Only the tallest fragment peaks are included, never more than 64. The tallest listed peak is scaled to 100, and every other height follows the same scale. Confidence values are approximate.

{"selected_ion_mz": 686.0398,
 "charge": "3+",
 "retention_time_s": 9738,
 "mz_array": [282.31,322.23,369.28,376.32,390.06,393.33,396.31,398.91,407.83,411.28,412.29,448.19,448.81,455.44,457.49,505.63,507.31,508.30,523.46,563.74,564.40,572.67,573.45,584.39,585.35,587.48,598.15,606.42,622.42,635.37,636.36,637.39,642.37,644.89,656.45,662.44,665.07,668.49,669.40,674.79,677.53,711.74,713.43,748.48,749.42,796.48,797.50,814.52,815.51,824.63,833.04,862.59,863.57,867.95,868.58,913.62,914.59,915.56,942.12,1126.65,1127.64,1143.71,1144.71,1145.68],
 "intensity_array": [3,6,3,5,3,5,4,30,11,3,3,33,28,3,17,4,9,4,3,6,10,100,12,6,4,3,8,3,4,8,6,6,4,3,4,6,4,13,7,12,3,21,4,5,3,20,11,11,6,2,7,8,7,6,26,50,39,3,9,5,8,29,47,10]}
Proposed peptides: {"(+229.16)-APGEQ(+0.98)TVPALNLQNAFR": "95%"}
Formula: C88[13C]4H147N24[15N]O28 | Calculated mass: 2055.0952 Da | Matched intensity: 46% | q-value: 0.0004 | Protein match: FACT complex subunit SPT16 (SUPT16H, Q9Y5B9) | Organism: Homo sapiens | Measured neutral mass: 2055.098 Da | Order not shown by the fragments: A1-G3, P8-L10, F16-R17
Assignments: 322.23 y2 | 393.33 y3 | 507.31 y4 | 635.37 y5 | 748.48 y6 | 862.59 y7 | 1143.71 y10 | 572.67 y10^2+ | 455.44 b3 | 584.39 b4 | 713.43 b5 | 814.52 b6 | 407.83 b6^2+ | 913.62 b7 | 457.49 b7^2+ | 598.15 b10^2+ | 711.74 b12^2+ | 376.32 y3-NH3 | 1126.65 y10-NH3 | 796.48 b6-H2O | 508.30 y4 isotope | 815.51 b6 isotope

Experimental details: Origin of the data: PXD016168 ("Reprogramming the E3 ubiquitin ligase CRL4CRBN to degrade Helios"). Biological source: Homo sapiens. The sample: run type: fraction series; strain: Jurkat; material: cells; health: T-cell acute lymphoblastic leukemia cell line; time: 4 hours; tmt channels: vehicle (DMSO) x3, ALV1 1 µM, ALV2 1 µM; fraction: 21. Proteins were subjected to digestion with trypsin. Fragmentation: CID; instrument: Orbitrap Fusion Lumos. Low-resolution MS/MS; allow 0.5 m/z on fragment masses.